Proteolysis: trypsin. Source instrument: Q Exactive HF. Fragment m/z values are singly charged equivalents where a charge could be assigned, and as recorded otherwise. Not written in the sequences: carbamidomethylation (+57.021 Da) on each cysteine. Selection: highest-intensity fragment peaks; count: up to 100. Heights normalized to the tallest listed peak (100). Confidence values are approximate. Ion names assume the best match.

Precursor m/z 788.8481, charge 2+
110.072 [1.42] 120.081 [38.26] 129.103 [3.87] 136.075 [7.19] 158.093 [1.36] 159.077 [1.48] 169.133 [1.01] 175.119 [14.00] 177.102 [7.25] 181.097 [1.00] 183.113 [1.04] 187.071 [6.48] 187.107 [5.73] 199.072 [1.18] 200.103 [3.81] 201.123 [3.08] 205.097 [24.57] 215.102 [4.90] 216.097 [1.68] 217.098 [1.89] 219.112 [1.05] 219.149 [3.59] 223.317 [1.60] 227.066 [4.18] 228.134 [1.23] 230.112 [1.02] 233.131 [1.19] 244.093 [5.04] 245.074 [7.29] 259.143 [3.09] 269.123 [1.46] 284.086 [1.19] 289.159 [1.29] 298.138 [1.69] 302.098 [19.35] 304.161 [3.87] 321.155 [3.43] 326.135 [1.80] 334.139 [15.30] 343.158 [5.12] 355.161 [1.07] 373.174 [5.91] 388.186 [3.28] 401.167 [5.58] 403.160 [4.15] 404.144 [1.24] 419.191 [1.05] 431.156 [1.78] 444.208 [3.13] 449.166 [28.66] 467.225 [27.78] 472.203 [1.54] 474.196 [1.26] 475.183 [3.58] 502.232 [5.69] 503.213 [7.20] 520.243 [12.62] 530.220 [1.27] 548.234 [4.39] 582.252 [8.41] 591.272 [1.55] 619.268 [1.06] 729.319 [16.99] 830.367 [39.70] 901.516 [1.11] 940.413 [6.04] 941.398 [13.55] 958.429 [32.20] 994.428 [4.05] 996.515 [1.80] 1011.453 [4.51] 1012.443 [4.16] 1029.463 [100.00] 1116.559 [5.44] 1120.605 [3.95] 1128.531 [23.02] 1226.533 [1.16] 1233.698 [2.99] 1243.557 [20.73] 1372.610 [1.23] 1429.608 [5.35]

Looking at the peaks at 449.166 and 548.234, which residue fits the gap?
They sit 99.068 apart, and that matches valine (V) (residue mass 99.068).

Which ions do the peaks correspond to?
175.12 y1 +R | 304.16 y2 +E | 467.23 y3 +Y | 582.25 y4 +D | 729.32 y5 +F | 830.37 y6 +T | 958.43 y7 +Q | 1029.46 y8 +A | 1128.53 y9 +V | 1243.56 y10 +D | 1372.61 y11 +E | 205.10 b2 +FG | 334.14 b3 +E | 449.17 b4 +D | 548.23 b5 +V | 619.27 b6 +A | 158.09 y1-NH3 | 940.41 y7-H2O | 941.40 y7-NH3 | 1011.45 y8-H2O | 1012.44 y8-NH3 | 1226.53 y10-NH3 | 431.16 b4-H2O | 530.22 b5-H2O | 177.10 a2 | 520.24 a5 | 159.08 int. GE-CO | 187.07 int. GE | 187.11 int. DV-CO | 200.10 int. AQ | 215.10 int. DV | 227.07 int. ED-H2O | 230.11 int. QT | 245.07 int. ED | 284.09 int. GED-H2O | 302.10 int. GED | 401.17 int. GEDV | 120.08 F immonium | 136.08 Y immonium

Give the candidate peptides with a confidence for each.
FGEDVAQTFDYER
Assignment confidence: confident, 99%

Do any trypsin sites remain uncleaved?
Count: 0.